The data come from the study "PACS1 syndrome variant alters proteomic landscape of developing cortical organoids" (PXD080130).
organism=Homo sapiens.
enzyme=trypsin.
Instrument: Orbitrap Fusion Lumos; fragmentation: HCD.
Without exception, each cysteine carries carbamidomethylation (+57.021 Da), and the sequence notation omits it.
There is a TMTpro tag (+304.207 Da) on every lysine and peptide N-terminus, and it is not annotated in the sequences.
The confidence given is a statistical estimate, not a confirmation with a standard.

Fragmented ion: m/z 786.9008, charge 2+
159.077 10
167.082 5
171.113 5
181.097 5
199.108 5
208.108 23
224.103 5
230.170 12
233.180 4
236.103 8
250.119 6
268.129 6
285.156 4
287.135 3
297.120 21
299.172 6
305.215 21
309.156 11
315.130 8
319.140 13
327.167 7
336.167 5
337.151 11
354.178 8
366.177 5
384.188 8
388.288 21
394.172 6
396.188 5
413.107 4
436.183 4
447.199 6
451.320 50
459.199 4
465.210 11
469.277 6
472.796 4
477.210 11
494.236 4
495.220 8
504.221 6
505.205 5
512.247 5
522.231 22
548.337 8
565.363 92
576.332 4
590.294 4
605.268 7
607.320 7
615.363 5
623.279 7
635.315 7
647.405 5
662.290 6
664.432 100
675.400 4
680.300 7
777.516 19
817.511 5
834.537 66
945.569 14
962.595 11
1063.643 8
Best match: T(ph)T(ph)ELVNK [high, 99%]
Molecular formula: C50[13C]14H113N11[15N]4O25P2; Monoisotopic mass: 1571.7858 Da; Share of listed intensity explained: 37%; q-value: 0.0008; Protein's organism: Homo sapiens; Residues the ladder does not order: T1-E3
Peak assignments:
intact tag	305.215
y(1)	451.320
y(2)-NH3	548.337
y(2)	565.363
y(3)-NH3	647.405
y(3)	664.432
y(4)	777.516